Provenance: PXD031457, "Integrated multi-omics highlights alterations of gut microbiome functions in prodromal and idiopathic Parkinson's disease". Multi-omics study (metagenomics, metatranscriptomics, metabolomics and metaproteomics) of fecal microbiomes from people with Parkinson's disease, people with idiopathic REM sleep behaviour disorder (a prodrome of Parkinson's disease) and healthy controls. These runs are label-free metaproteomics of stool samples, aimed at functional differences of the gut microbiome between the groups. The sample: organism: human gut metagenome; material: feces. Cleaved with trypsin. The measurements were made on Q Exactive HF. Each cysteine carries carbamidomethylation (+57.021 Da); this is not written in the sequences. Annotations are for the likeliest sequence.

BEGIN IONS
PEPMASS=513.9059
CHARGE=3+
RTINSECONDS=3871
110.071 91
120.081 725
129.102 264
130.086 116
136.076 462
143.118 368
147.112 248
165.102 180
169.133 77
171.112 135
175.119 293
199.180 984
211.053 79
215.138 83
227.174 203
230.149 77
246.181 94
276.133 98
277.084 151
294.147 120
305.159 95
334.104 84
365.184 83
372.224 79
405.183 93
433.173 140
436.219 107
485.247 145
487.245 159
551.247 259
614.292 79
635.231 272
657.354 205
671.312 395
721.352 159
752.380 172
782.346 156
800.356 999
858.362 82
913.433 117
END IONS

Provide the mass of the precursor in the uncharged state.
Result 1538.696 Da; calc: (m/z − 1.00728) × 3.

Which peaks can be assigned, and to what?
y1 (147.11) | y2 (294.15) | y3 (365.18) | y4 (436.22) | y5 (551.25) | y7 (721.35) | b2 (277.08) | b3 (334.10) | b4 (433.17) | b6 (635.23) | y1-H2O (129.10) | y1-NH3 (130.09) | y2-CH4SO (230.15) | y2-H2O (276.13) | y4-CH4SO (372.22) | y5-CH4SO (487.25) | y7-CH4SO (657.35) | b9-H2O (858.36) | a4 (405.18)

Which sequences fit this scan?
M[+15.9949]EGVSDIAGIDAAM[+15.9949]K (high)

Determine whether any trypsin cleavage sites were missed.
No.

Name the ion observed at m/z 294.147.
m/z 294.147 is assigned as y2, that is, the last 2 residues (MK), charge 1+.

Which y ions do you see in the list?
y1, y2, y3, y4, y5 and y7.

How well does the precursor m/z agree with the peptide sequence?
The calculated m/z equals 513.9058; accordingly, the error equals +0.1 ppm.